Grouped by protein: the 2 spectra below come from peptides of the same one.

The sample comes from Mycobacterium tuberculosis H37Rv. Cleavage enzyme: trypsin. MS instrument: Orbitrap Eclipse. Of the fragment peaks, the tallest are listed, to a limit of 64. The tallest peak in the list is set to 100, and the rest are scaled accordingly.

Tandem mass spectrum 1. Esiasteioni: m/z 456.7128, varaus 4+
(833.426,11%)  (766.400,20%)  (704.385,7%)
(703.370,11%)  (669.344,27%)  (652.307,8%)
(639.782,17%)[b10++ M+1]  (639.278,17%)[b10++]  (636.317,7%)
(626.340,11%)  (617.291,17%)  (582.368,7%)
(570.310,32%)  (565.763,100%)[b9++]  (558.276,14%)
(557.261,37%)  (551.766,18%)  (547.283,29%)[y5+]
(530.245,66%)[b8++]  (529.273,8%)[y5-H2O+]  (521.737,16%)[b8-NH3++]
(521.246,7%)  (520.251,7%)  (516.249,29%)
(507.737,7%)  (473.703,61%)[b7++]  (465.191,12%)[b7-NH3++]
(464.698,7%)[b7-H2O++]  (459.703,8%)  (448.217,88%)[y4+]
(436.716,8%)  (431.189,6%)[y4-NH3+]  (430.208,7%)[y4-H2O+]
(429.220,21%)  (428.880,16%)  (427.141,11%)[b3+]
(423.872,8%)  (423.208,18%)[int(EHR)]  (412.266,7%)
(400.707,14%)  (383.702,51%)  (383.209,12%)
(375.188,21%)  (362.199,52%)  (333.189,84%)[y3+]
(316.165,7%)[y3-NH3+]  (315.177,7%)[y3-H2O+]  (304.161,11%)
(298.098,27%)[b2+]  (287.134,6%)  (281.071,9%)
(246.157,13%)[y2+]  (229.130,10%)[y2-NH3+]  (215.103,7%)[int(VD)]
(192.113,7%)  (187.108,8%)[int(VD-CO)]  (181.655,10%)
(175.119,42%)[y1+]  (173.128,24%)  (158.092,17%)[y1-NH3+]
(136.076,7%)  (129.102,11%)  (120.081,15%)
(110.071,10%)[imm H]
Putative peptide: C(+57.02)HEHRPELAM(+15.99)VDSAR (99%)

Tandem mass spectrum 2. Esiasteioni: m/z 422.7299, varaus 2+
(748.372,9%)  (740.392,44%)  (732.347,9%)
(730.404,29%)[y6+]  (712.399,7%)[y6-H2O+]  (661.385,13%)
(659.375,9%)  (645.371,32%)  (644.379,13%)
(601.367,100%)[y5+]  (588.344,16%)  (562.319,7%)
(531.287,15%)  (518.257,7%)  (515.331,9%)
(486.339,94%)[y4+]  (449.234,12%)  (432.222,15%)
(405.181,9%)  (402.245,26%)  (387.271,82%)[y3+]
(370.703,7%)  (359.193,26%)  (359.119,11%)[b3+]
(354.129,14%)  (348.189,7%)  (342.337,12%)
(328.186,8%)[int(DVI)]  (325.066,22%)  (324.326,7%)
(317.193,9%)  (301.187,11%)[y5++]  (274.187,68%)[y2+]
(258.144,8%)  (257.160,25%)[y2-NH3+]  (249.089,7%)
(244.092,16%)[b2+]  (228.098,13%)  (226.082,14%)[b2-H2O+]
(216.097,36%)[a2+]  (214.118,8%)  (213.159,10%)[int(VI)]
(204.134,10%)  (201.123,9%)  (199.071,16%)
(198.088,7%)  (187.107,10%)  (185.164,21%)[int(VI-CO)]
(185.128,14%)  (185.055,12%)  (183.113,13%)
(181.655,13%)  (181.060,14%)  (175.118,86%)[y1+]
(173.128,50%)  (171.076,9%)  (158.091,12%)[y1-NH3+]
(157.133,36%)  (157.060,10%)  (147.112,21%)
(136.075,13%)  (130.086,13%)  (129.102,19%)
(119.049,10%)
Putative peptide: NEDVIVR (99%)
Likely also present: AIVITGSGK (2+), giving 147.112 y1+, 185.128 b2+, 204.134 y2+, 348.189 y4+, 449.234 y5+, 562.319 y6+, 661.385 y7+

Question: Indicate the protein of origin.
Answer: Isocitrate dehydrogenase [NADP] 2 (icd-2, O53611).

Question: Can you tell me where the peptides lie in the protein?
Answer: CHEHRPELAMVDSAR (324-338), NEDVIVR (697-703).

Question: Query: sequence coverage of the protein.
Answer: Covered: 22 of 745 residues = 3%.